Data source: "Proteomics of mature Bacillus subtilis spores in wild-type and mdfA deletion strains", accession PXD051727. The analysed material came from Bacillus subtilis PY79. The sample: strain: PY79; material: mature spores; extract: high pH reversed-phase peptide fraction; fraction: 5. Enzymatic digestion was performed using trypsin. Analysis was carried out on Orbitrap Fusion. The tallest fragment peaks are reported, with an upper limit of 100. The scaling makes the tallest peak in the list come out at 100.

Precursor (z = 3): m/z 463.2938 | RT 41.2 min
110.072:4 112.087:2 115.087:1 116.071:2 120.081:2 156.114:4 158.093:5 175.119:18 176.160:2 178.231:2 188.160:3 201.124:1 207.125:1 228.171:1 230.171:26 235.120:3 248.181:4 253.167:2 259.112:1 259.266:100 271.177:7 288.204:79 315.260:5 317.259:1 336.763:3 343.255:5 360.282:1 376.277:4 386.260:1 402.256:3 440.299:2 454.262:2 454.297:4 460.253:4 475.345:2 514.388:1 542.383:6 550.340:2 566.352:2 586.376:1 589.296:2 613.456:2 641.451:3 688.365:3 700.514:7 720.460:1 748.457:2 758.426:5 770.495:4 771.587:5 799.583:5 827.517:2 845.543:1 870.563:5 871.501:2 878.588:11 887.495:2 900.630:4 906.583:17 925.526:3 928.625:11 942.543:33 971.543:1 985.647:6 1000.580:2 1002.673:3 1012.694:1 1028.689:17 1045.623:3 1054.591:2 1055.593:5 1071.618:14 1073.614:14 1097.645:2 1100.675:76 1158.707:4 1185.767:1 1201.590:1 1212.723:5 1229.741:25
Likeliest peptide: (tmt)-LK(tmt)VEGDLR - secure, 99%
Mods: a TMT 6/10/11-plex tag on the N-terminus and a TMT 6/10/11-plex tag on K2; Formula: C56[13C]8H112N14[15N]2O17; Theoretical neutral mass: 1386.8600 Da; Precursor error: -0.3 ppm; Intensity explained: 43%; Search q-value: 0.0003; Source protein: Small ribosomal subunit protein uS13 (rpsM, P20282); Residues: 63-70; Species: Bacillus subtilis; Stretches of unproven order: none
Marked peaks: imm R-NH3 at 112.087, y1-NH3 at 158.093, y1 at 175.119, whole tag at 230.171, y2-NH3 at 271.177, y2 at 288.204, a1 at 315.260, b1 at 343.255, y4 at 460.253, internal K(tmt)VE at 586.376, y5 at 589.296, y6 at 688.365, b2 at 700.514, a3 at 771.587, b3 at 799.583, a4 at 900.630, b4 at 928.625, b5 at 985.647, y7 at 1045.623, b6 at 1100.675